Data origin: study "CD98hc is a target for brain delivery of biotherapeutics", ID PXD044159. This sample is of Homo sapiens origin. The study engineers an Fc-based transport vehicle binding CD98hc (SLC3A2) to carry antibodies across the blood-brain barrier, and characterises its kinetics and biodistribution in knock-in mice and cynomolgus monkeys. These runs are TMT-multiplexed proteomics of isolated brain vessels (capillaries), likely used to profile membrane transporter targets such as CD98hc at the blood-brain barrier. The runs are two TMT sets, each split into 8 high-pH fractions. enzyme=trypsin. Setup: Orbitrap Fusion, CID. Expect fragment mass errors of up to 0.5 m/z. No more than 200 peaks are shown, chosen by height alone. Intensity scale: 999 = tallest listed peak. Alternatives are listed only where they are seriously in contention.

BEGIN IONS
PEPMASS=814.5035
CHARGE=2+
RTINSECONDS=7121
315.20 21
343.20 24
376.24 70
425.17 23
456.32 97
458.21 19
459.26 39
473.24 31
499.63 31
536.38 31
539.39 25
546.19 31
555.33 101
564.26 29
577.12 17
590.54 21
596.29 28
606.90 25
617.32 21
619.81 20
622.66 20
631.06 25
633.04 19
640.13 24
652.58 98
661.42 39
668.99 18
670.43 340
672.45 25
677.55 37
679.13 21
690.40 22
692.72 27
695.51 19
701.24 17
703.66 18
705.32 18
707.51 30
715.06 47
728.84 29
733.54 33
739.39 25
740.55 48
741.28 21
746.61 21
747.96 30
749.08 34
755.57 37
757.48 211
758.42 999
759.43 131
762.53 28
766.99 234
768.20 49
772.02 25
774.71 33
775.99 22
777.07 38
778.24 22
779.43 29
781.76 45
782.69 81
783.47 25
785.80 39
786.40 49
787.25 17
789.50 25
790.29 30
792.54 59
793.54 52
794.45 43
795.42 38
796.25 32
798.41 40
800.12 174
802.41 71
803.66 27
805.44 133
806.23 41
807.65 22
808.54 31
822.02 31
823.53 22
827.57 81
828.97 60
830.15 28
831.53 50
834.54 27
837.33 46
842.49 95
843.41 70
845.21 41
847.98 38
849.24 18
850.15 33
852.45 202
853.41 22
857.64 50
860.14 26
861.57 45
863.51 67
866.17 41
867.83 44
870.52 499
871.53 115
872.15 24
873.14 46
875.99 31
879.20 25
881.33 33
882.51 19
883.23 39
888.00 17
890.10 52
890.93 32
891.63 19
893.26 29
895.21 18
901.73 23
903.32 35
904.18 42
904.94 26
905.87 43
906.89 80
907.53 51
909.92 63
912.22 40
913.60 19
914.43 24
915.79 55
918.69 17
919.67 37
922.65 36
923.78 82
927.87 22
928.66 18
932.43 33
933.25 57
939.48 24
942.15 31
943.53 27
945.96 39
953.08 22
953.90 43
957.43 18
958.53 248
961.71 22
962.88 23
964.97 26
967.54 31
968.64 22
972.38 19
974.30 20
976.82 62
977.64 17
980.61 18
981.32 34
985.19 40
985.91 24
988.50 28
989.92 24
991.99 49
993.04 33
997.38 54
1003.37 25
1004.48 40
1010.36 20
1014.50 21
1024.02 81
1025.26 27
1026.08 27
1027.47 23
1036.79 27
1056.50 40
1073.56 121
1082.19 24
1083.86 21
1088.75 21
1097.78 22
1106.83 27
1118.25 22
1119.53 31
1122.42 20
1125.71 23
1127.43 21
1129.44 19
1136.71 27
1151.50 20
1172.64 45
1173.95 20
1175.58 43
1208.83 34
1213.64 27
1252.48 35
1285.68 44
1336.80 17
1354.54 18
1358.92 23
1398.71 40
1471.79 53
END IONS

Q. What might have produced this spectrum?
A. (tmt)-LLVDSLPPSTK(tmt) - very high

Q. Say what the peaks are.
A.
a1	315.20
b1	343.20
y1	376.24
b2	456.32
y2-H2O	459.26
b3	555.33
y3	564.26
y4	661.42
b4	670.43
b5-H2O	739.39
b5	757.48
y5	758.42
y5 M+1	759.43
p-H2O++	805.44
a6	842.49
b6-H2O	852.45
b6	870.52
y6	871.53
y7	958.53
b7	967.54
b7 M+1	968.64
y8	1073.56
y9	1172.64
y10	1285.68

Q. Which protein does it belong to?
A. Talin-2 (TLN2, Q9Y4G6), residues 1225 to 1235.